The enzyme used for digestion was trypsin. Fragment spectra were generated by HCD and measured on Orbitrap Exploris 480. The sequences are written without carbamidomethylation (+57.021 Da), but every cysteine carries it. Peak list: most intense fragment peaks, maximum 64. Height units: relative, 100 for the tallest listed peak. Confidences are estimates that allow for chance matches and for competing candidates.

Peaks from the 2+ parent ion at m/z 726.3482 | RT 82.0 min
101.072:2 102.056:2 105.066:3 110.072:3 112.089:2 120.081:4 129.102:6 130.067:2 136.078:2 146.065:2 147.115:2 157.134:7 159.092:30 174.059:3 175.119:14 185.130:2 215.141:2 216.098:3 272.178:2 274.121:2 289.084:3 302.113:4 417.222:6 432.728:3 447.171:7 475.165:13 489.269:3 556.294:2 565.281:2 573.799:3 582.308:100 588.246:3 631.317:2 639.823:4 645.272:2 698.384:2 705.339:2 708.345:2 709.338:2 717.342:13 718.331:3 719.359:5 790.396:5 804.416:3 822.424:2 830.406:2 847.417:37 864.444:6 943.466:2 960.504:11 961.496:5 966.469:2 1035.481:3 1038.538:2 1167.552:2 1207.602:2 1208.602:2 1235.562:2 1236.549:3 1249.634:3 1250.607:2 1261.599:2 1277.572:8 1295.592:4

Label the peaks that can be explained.
101.072 immonium Q
112.089 immonium R-NH3
136.078 immonium Y
146.065 a1
159.092 immonium W
174.059 b1
175.119 y1
274.121 int DW-CO
289.084 b2
302.113 int DW
417.222 y4
432.728 y8²⁺
447.171 a3
475.165 b3
489.269 y9²⁺
556.294 y5-NH3
573.799 y10-NH3²⁺
582.308 y10²⁺
588.246 b4
631.317 y11-NH3²⁺
639.823 y11²⁺
645.272 b5
717.342 precursor-H2O²⁺
719.359 y6-NH3
790.396 y7-NH3
847.417 y8-NH3
864.444 y8
960.504 y9-NH3
1035.481 b8
1261.599 y11-NH3
1277.572 b11

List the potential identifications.
  (ac)-MDWIGAYRGGQR, 99%

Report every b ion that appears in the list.
b1, b2, b3, b4, b5, b8 and b11.